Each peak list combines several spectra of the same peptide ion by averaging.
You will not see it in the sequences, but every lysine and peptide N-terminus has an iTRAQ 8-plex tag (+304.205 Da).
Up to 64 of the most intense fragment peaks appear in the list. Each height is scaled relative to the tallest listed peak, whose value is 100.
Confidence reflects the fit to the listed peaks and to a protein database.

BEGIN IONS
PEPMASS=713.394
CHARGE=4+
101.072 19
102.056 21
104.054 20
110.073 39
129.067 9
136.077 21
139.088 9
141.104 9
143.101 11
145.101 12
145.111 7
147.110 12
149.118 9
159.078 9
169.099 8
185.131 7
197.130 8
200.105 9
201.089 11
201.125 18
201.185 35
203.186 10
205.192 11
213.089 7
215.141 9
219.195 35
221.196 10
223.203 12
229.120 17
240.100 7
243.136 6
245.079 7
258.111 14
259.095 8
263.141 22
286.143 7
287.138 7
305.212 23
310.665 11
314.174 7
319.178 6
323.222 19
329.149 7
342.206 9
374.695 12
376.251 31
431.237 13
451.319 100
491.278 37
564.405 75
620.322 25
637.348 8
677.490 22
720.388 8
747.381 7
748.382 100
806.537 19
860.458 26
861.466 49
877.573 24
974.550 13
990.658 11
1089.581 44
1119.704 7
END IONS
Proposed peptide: ADEQILDIGDASAQELAEILK [0.99]
Elemental formula: C110[13C]14H208N30[15N]2O43
Monoisotopic mass: 2849.5483 Da
Taxon: Escherichia coli
Peak labels: {"imm Q": 101.072, "imm E": 102.056, "internal AS": 159.078, "internal LA": 185.131, "internal AQ": 200.105, "internal AE": 201.089, "internal LD-CO": 201.125, "internal EL-CO": 215.141, "internal LD": 229.120, "internal EQ-H2O": 240.100, "internal EL": 243.136, "internal DE": 245.079, "internal EQ": 258.111, "internal DIG": 286.143, "internal SAQ": 287.138, "tag ion": 305.212, "internal ELA": 314.174, "internal AQE": 329.149, "internal ILD": 342.206, "b1+": 376.251, "y1+": 451.319, "b2+": 491.278, "y2+": 564.405, "b3+": 620.322, "y3+": 677.490, "a4+": 720.388, "b4+": 748.382, "y4+": 806.537, "b5+": 861.466, "y5+": 877.573, "b6+": 974.550, "y6+": 990.658, "b7+": 1089.581, "y7+": 1119.704}

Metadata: The sample originates from Escherichia coli. Fragmentation used: HCD.